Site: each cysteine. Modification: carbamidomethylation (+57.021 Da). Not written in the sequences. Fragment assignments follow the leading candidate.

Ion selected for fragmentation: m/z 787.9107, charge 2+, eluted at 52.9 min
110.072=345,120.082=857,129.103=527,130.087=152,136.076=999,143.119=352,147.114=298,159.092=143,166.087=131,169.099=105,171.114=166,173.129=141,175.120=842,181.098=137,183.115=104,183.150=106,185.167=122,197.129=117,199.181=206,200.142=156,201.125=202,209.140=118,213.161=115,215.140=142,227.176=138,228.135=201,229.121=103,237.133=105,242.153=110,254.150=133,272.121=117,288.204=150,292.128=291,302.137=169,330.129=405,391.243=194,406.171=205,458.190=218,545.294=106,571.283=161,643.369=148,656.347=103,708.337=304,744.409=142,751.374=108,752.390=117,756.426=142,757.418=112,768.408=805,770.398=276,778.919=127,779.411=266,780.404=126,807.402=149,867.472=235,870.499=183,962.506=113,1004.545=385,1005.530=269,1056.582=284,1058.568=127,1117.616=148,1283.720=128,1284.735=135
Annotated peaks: 175.120 (y(1)) | 768.408 (y(6)) | 867.472 (y(7)) | 1004.545 (y(8)) | 1117.616 (y(9)) | 330.129 (b(3)) | 458.190 (b(4)) | 571.283 (b(5)) | 708.337 (b(6)) | 807.402 (b(7)) | 751.374 (y(6)-NH3) | 302.137 (a(3)) | 779.411 (a(7)) | 110.072 (imm H) | 120.082 (imm F)
Ranking:
#1 [Formyl]-SDVQIHVPTFTFR [probable]
Mods: formylation on the N-terminus; Elemental formula: C72H107N19O21; Precursor error: +11.4 ppm; Share of listed intensity explained: 38%; From protein: Interferon-inducible double-stranded RNA-dependent protein kinase activator A (PRKRA, O75569); Location: 57-69; Species: Homo sapiens; Order not fixed by the main ion series: S1-V3, P8-F12

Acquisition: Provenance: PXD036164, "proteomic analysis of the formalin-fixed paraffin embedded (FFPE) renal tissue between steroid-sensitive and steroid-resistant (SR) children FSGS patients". Source organism: Homo sapiens. Experimental condition: material: kidney biopsy, formalin-fixed paraffin-embedded; clinical group: focal segmental glomerulosclerosis (children). Enzymatic digestion was performed using trypsin. Measured on Q Exactive HF (HCD).